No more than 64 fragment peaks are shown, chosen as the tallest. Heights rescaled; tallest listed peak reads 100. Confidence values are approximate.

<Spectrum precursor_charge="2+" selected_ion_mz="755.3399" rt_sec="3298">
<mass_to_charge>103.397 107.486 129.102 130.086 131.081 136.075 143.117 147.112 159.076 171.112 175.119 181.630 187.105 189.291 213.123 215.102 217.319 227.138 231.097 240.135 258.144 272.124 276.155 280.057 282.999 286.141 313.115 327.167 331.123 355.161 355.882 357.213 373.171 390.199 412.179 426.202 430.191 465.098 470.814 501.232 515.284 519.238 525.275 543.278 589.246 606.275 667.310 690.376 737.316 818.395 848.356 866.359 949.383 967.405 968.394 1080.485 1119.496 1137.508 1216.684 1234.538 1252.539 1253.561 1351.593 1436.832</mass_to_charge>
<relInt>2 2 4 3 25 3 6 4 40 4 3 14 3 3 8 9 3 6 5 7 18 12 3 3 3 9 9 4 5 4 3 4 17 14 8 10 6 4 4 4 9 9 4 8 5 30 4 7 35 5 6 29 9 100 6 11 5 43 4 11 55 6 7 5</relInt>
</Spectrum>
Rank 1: SAVDGLTEMSENEK
ID confidence: 99%
Modifications: none | Elemental formula: C60H100N16O27S | Error: -0.8 ppm | Share of listed intensity explained: 83% | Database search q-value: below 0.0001 | Precursor neutral mass: 1508.665 Da
Peak identities:
147.112  y1
276.155  y2
390.199  y3
519.238  y4
606.275  y5
737.316  y6
866.359  y7
967.405  y8
1080.485  y9
1137.508  y10
1252.539  y11
1351.593  y12
159.076  b2
258.144  b3
373.171  b4
430.191  b5
543.278  b6
1234.538  b12
129.102  y1-18
130.086  y1-17
501.232  y4-18
589.246  y5-17
848.356  y7-18
949.383  y8-18
1119.496  y10-18
667.310  y12-18^2
240.135  b3-18
355.161  b4-18
412.179  b5-18
525.275  b6-18
131.081  a2
515.284  a6
143.117  int AV-28
171.112  int AV
215.102  int VD
231.097  int TE
272.124  int VDG
286.141  int AVD
313.115  int SEN-18
331.123  int SEN

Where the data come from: The sample originates from Arabidopsis thaliana. The sample: genotype: DCS1 overexpression (YFP tag); treatment: immunoprecipitation bait DCS1 (YFP tag). Digested with trypsin. Fragmentation: HCD; instrument: Orbitrap Fusion.